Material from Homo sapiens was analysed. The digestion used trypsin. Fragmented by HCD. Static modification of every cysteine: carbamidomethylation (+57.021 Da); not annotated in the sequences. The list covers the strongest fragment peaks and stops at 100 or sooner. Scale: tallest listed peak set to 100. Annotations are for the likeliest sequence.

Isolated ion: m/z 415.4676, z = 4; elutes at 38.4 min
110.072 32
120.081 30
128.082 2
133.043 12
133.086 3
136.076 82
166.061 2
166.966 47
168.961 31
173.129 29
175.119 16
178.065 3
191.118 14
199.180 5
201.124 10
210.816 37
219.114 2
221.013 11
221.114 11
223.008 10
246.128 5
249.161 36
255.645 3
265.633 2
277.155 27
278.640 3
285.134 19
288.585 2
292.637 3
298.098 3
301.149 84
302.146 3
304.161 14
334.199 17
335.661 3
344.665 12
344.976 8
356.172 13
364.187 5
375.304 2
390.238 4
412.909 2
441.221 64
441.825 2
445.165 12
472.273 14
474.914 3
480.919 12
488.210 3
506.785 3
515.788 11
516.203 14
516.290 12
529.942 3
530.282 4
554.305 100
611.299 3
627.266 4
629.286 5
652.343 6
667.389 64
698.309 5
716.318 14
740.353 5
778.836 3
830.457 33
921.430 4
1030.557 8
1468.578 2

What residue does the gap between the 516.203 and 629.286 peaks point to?
gap=113.083; residue=leucine or isoleucine (L/I); residue mass=113.084

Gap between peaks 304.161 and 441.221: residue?
The gap comes to 137.060. The residue that fits is histidine (H), residue mass 137.059.

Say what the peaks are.
imm(H) 110.072
imm(F) 120.081
imm(C(cam)) 133.043
imm(Y) 136.076
internal LS-CO 173.129
y1 175.119
a2 191.118
internal LS 201.124
b2 219.114
y3++ 221.114
internal LY-CO 249.161
internal LY 277.155
internal FH 285.134
internal HC 298.098
y2 304.161
y5++ 334.199
b3 356.172
internal SLY 364.187
internal LYL 390.238
y3 441.221
internal FHC 445.165
y7++ 472.273
y11+++ 480.919
a4 488.210
y8-H2O++ 506.785
y8++ 515.788
b4 516.203
y8++ isotope 516.290
y12+++ 529.942
y4 554.305
b5 629.286
y10++ 652.343
y5 667.389
b6-H2O 698.309
b6 716.318
y6 830.457

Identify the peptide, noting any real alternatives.
AFHCLSLYLIHER (prob. 99%)

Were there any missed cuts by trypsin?
Count: 0.

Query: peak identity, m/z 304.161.
At m/z 304.161 the ion is y2, which denotes the last 2 residues (ER), charge 1+.

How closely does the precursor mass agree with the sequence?
Theoretical m/z = 415.4672, thus error = +0.8 ppm.

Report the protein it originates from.
Zinc finger protein 69 (ZNF69, Q9UC07), residues 228 to 240; number of other genes with the same peptide: 1.